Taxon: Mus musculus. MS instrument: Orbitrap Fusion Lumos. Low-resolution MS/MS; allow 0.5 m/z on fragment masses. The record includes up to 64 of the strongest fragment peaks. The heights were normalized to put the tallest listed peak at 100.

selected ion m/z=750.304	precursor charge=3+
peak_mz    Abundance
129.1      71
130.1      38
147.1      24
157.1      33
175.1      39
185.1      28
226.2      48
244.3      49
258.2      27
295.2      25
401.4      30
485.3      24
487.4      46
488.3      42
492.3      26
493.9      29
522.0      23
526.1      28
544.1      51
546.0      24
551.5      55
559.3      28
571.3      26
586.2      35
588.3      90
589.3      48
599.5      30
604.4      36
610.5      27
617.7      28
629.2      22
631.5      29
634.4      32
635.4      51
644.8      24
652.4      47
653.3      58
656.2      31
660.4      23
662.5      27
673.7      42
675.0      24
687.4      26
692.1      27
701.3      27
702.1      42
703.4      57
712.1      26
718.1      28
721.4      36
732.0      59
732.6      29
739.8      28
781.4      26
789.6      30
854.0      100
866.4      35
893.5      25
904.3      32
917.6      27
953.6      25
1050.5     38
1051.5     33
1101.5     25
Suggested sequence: DSDKEDGRES[Phospho]PSYDTPSQR, probability 0.50 / DS[Phospho]DKEDGRESPSYDTPSQR, probability 0.50
The doubt is over which residue is modified.
Protein: Sodium bicarbonate cotransporter 3 (Slc4a7, Q8BTY2)
Position in protein: 80-98
What each peak is (best match): 157.1 (y1-H2O), 175.1 (y1 or a2), 185.1 (b2-H2O), 244.3 (y4++), 487.4 (y4), 526.1 (y9++), 551.5 (b10-H3PO4++), 559.3 (y14+++), 571.3 (y5-NH3), 588.3 (y5), 644.8 (y16+++), 673.7 (y11++), 703.4 (y6), 712.1 (y18+++), 718.1 (p-H3PO4+++), 866.4 (y7), 893.5 (y15-H2O++), 917.6 (y16-H3PO4++), 953.6 (y8), 1050.5 (y9), 1101.5 (b10-H3PO4)